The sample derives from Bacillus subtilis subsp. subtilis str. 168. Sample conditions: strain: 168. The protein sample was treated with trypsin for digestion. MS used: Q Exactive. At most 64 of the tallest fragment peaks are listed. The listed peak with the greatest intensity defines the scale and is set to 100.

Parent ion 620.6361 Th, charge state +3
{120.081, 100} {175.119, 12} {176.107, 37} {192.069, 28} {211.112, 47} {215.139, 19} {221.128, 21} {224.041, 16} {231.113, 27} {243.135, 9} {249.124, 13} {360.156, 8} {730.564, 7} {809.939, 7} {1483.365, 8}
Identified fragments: 175.119: y1 +R, 211.112: y3^2 +M(+15.99)V, 249.124: b2 +FT, 231.113: b2-H2O, 360.156: b3-H2O, 221.128: a2, 120.081: imm F
Leading candidate: FTEVGYVGRDVESM(+15.99)VR
P(correct): 60%
Measured neutral mass: 1858.886 Da